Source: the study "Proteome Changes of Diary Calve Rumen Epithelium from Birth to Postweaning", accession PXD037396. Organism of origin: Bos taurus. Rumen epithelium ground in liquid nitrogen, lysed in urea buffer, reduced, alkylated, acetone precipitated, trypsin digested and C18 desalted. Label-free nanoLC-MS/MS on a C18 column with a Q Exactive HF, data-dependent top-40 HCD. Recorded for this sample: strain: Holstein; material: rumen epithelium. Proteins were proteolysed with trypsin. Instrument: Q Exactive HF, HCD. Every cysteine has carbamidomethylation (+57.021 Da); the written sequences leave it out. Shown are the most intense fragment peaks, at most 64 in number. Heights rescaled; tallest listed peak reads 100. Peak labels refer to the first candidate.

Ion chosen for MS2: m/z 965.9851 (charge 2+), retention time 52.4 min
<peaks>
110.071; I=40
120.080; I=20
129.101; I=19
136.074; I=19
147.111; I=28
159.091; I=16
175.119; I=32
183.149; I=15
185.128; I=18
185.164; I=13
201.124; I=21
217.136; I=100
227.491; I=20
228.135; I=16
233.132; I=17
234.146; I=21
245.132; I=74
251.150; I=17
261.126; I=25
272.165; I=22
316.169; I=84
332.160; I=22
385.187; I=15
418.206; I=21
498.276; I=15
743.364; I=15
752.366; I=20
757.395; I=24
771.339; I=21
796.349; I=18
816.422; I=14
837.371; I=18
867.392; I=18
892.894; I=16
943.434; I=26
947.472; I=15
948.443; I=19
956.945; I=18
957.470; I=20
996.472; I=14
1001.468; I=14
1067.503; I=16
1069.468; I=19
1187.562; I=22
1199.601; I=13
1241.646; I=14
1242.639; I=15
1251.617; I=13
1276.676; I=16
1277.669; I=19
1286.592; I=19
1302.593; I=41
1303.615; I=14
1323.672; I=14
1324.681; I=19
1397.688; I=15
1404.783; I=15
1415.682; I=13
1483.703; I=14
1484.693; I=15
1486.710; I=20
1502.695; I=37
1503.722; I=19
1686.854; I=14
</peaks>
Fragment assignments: imm H (110.071), y1-H2O (129.101), y1 (147.111), imm W (159.091), internal IA (185.128), internal LS (201.124), a2 (217.136), y2 (234.146), b2 (245.132), internal HL (251.150), b3 (316.169), y3-H2O (418.206), b5-H2O (498.276), y6 (757.395), parent-NH3 2+ (957.470), y8 (1001.468), y10 (1187.562), y11 (1302.593), y12-H2O (1397.688), y12 (1415.682), y13-H2O (1484.693), y13 (1502.695), y15 (1686.854)
Top candidate: MIALSIDSVEDHLAW[Oxidation]SK
Estimated confidence: 0.65
Other contenders: MIALSIDSVEDH[Oxidation]LAWSK [0.10]
The doubt is over which residue is modified.
Neutral mass: 1929.956 Da